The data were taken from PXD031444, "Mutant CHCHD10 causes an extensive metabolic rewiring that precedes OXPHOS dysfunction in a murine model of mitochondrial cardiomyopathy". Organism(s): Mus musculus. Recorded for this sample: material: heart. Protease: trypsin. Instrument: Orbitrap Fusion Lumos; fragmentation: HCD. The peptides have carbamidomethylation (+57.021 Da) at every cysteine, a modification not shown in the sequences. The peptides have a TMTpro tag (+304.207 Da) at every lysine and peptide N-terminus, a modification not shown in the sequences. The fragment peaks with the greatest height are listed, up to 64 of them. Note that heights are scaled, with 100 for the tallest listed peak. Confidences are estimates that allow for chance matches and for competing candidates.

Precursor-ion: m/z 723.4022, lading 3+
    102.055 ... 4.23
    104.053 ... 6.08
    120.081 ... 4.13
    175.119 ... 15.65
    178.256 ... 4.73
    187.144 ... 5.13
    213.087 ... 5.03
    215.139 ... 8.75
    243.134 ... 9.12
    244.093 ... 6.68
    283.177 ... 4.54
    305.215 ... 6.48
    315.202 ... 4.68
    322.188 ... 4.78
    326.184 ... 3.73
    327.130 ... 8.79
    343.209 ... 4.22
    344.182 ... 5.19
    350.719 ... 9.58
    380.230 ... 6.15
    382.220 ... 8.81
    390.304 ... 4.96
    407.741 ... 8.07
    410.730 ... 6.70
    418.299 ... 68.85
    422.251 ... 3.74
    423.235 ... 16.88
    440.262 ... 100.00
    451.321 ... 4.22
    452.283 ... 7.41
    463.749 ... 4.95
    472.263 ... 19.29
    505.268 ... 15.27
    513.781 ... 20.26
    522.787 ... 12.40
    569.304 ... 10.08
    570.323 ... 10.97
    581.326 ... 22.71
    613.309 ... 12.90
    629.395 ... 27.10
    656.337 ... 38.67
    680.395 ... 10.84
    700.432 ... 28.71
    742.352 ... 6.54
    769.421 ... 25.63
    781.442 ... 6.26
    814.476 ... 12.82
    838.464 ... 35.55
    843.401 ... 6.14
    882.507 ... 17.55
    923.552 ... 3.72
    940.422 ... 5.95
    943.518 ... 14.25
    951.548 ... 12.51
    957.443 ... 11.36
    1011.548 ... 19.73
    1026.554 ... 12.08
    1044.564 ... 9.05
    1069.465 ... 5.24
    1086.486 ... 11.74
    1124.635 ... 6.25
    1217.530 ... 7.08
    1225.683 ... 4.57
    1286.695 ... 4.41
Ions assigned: 175.119: y1 | 343.209: y3 | 440.262: y4 | 569.304: y5 | 656.337: y6 | 769.421: y7 | 882.507: y8 | 1011.548: y9 | 1124.635: y10 | 1225.683: y11 | 418.299: b1 | 629.395: b3 | 700.432: b4 | 814.476: b5 | 943.518: b6 | 1044.564: b7 | 1286.695: b9 | 326.184: y3-NH3 | 422.251: y4-H2O | 423.235: y4-NH3 | 1026.554: b7-H2O | 390.304: a1 | 187.144: internal TL-CO | 215.139: internal TL | 243.134: internal LE | 244.093: internal NE | 344.182: internal ETL | 102.055: Imm-E | 305.215: tag ion
Top hit: LPNANETLELLSEPPAR 99%
Elemental formula: C89[13C]7H159N23[15N]2O31 | Error: +1.8 ppm | Measured neutral mass: 2167.185 Da